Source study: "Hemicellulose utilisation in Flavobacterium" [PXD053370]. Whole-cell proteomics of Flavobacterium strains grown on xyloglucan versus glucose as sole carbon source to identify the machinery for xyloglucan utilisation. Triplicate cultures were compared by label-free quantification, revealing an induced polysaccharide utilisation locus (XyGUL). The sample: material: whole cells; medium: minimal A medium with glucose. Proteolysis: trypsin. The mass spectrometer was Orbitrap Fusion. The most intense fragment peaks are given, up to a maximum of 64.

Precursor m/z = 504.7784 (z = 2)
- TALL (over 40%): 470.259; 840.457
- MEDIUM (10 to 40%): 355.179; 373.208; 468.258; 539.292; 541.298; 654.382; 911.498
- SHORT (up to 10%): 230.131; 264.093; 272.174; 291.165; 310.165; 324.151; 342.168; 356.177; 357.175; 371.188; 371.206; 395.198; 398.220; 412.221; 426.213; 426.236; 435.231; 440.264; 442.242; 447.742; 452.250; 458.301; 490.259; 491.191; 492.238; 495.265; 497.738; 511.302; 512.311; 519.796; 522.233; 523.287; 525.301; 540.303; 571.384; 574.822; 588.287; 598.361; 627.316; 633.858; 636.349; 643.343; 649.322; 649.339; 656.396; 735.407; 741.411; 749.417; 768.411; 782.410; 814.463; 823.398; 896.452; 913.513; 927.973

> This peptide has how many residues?
Number of residues: 9.

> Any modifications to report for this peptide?
No, none.

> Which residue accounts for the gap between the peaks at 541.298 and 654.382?
The gap is 113.084, which matches leucine or isoleucine (L/I), residue mass 113.084.

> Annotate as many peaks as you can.
- 470.259: y4
- 840.457: y7
- 654.382: y6
- 541.298: y5
- 911.498: y8
- 355.179: b3
- 539.292: b5
- 373.208: y3
- 468.258: b4
- 523.287: y5-H2O
- 371.206: AWL internal
- 452.250: y4-H2O
- 440.264: a4
- 636.349: b6
- 356.177: y3-NH3
- 412.221: y7-NH3²⁺
- 511.302: a5
- 447.742: y8-NH3²⁺
- 442.242: AWLA internal

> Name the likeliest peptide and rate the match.
PAWLAPPEK
Est. probability: 0.99

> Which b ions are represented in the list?
b3, b4, b5 and b6.

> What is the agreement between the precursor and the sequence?
Error in ppm: -1.8 (calculated m/z 504.7793).